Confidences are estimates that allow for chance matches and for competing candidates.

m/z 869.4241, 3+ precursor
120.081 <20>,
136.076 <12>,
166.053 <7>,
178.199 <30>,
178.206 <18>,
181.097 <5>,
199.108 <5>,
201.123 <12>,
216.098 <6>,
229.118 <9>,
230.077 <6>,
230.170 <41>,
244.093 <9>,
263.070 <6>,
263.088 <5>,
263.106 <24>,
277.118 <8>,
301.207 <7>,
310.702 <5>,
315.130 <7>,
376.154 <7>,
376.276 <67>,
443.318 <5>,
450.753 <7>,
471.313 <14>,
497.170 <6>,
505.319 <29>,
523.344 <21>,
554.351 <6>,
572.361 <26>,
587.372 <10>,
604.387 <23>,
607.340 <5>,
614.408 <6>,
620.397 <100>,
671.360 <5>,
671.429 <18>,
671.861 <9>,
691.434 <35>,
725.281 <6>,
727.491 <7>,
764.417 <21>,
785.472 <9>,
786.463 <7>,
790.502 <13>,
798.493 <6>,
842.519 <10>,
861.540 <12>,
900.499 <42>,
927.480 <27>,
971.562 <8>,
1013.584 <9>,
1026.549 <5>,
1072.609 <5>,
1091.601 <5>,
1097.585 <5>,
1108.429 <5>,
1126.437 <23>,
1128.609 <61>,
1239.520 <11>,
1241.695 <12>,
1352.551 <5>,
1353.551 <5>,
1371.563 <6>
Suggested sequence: IDM(ox)YADGTQDLMMMIAVAPFK(tmt)
Match confidence: 99%
Could also be: none
PTMs: oxidation on M3 and a TMT 6/10/11-plex tag on K21; Formula: C112[13C]4H185N24[15N]O34S4; Precursor error: +0.1 ppm; Explained intensity: 44%; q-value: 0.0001; From protein: Glutathione S-transferase A4 (Gsta4, P24472); Protein positions: 92-112; Organism: Mus musculus; Neutral mass: 2605.250 Da; Residues the ladder does not order: I1-D2, Y4-D6, G7-D10, M12-I15
Fragment annotation: 120.08 = imm(F) | 136.08 = imm(Y) | 201.12 = a2 | 229.12 = b2 | 230.17 = whole tag | 244.09 = internal ADG | 310.70 = y3^2 | 376.15 = b3 | 376.28 = y1 | 497.17 = internal DM(ox)YA | 523.34 = y2 | 620.40 = y3 | 691.43 = y4 | 725.28 = b6 | 790.50 = y5 | 861.54 = y6 | 1108.43 = b10-H2O | 1126.44 = b10 | 1239.52 = b11 | 1352.55 = b12-H2O | 1353.55 = b12-H2O+i

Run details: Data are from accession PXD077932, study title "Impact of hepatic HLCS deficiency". This sample is of Mus musculus origin. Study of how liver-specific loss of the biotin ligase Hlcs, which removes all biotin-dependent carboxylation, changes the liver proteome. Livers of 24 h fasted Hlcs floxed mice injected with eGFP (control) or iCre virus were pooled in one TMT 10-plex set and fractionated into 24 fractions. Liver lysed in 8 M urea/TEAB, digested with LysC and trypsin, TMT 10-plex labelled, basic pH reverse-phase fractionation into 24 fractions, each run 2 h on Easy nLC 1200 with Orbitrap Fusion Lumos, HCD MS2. Sample details: run type: fraction series; material: liver; genotype: Hlcs floxed; time: 24 h fasted; tmt mix: eGFP-injected control and iCre-injected Hlcs liver knockout; fraction: 8. Digest: trypsin. Fragment spectra were generated by HCD and measured on Orbitrap Fusion Lumos.